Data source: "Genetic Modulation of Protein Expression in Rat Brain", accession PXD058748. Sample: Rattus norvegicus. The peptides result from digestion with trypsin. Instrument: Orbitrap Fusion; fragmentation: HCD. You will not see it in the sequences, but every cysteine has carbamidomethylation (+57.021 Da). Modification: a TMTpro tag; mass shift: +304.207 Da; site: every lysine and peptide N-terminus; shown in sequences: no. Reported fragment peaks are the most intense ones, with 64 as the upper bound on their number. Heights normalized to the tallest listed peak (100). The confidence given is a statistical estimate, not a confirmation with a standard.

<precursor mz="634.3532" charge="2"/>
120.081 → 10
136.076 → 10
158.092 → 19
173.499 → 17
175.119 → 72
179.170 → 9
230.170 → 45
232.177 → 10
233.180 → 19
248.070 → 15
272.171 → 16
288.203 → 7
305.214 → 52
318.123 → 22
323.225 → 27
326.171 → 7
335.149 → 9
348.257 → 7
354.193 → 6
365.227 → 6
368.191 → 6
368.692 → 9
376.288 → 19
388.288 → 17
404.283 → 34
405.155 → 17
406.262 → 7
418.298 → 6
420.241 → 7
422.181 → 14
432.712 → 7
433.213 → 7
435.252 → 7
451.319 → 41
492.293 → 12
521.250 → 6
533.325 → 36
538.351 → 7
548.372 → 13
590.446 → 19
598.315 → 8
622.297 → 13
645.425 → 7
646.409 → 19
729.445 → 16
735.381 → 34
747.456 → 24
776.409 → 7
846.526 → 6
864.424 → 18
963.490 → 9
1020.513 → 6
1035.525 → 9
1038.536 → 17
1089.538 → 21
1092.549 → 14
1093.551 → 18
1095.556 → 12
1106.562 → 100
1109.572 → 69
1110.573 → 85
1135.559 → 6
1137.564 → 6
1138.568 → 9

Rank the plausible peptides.
VEITVSCR [99%]

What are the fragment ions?
158.092,y1-NH3+
175.119,y1+
305.214,tag ion
318.123,y2-NH3+
335.149,y2+
368.191,y6++
376.288,a1+
404.283,b1+
405.155,y3-NH3+
422.181,y3+
432.712,y7++
433.213,y7++ 13C
521.250,y4+
533.325,b2+
622.297,y5+
646.409,b3+
729.445,b4-H2O+
735.381,y6+
747.456,b4+
846.526,b5+
864.424,y7+

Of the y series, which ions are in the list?
y1, y2, y3, y4, y5, y6 and y7.